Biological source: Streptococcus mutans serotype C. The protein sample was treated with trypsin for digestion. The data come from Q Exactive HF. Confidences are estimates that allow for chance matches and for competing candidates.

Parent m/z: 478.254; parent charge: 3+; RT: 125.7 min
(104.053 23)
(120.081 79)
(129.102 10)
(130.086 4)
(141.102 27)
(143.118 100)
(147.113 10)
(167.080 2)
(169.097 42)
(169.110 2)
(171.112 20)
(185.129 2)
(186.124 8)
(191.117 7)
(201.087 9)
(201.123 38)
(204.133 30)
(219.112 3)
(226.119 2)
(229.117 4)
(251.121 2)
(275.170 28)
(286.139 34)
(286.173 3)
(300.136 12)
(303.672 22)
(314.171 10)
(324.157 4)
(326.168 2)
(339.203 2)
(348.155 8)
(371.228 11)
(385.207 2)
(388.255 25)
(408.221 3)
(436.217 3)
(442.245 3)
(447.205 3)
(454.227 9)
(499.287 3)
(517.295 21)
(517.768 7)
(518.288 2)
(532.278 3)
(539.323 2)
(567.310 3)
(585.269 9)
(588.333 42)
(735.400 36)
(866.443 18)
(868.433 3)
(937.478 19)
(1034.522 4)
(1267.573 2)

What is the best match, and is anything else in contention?
GIDIPAMFAELAGK
Estimated confidence: firm, 99%

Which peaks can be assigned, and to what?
{"y1+": 147.113, "y2+": 204.133, "y3+": 275.170, "y4+": 388.255, "y5+": 517.295, "y6+": 588.333, "y7+": 735.400, "y8+": 866.443, "y9+": 937.478, "y10+": 1034.522, "y10++": 517.768, "b2+": 171.112, "b3+": 286.139, "b6+": 567.310, "y1-H2O+": 129.102, "y1-NH3+": 130.086, "y2-H2O+": 186.124, "y4-NH3+": 371.228, "y5-H2O+": 499.287, "a2+": 143.118, "int. PA-CO": 141.102, "int. PA": 169.097, "int. LA": 185.129, "int. FA-CO": 191.117, "int. AE": 201.087, "int. ID-CO": 201.123, "int. FA": 219.112, "int. ID": 229.117, "int. PAM": 300.136, "int. AEL": 314.171, "int. DIP": 326.168, "int. FAE": 348.155, "int. AELA": 385.207, "int. PAMF": 447.205, "M immonium": 104.053, "F immonium": 120.081}

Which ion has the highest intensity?
m/z 143.118 is a2+: the first 2 residues (GI), charge 1+, minus CO.

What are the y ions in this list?
y1, y2, y3, y4, y5, y6, y7, y8, y9 and y10.

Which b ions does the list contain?
b2, b3 and b6.